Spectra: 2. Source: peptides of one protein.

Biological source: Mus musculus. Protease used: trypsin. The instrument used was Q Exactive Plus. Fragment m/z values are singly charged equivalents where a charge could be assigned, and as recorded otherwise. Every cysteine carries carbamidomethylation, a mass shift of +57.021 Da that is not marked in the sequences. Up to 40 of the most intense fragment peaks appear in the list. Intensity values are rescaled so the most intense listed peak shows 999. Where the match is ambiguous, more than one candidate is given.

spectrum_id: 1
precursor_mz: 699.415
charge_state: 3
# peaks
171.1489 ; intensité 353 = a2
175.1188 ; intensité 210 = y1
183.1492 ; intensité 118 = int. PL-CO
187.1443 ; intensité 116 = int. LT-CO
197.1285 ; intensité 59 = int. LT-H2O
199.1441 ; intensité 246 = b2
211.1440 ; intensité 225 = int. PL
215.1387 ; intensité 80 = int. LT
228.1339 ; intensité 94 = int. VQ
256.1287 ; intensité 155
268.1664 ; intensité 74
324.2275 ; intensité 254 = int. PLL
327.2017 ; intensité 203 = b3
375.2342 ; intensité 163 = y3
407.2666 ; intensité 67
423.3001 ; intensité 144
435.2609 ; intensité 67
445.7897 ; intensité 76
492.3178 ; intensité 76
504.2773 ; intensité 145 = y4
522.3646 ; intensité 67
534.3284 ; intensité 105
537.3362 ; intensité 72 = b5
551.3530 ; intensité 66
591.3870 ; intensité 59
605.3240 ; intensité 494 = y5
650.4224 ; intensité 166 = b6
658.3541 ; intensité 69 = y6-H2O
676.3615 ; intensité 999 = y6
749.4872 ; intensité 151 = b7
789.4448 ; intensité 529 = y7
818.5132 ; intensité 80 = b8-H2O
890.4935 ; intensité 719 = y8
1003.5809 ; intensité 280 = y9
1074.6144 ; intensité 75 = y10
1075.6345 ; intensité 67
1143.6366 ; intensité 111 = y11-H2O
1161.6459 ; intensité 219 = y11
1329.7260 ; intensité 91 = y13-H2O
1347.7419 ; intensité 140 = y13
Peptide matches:
  VVQPLLVSVSALTLATETVR 0.99

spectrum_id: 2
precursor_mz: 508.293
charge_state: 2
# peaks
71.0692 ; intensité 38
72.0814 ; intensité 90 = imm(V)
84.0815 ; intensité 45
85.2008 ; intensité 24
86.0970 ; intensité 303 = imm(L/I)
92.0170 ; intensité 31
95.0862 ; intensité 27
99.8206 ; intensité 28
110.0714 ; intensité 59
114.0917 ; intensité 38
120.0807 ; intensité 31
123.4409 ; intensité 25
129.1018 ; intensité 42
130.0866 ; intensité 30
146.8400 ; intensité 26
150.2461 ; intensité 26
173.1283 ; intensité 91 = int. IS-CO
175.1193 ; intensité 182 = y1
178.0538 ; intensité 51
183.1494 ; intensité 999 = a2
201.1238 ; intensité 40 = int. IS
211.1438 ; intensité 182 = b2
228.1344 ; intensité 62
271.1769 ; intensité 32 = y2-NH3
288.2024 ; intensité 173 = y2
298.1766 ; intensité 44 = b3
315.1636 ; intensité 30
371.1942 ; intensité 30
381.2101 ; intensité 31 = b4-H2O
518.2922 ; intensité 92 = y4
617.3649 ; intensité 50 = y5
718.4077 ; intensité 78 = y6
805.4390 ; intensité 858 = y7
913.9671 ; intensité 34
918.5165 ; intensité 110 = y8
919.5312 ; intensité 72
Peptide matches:
  PISTVTELR 0.99

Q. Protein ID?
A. T-complex protein 1 subunit delta (Cct4, P80315).

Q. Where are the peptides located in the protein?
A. PISTVTELR (473-481), VVQPLLVSVSALTLATETVR (508-527).

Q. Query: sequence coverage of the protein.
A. They account for 29 of the protein's 539 residues (5%).